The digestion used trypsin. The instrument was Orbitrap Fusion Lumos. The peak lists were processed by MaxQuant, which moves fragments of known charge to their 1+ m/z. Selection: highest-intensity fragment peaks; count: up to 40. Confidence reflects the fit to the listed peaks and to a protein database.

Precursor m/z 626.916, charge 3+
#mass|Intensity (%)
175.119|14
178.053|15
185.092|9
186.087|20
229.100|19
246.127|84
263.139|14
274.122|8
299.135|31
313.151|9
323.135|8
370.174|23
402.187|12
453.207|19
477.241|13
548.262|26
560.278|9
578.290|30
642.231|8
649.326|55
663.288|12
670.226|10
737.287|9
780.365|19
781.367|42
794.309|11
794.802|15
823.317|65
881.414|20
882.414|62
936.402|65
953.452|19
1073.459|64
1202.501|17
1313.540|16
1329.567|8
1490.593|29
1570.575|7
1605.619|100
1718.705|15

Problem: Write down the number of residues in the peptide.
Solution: Peptide length = 14 residues.

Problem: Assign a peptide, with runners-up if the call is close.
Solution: C(+57.02)LDC(+57.02)QEHLC(+57.02)DNC(+57.02)VR
ID confidence: 99%

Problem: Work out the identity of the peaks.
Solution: 1605.619 (y12) | 246.127 (a2) | 936.402 (y7) | 823.317 (y6) | 1073.459 (y8) | 1490.593 (y11) | 548.262 (y4) | 1202.501 (y9) | 1313.540 (y10-NH3) | 1718.705 (y13) | 794.802 (y12-NH3(2+)) | 175.119 (y1) | 663.288 (y5) | 794.309 (y12-H2O(2+)) | 737.287 (y11-NH3(2+)) | 274.122 (b2)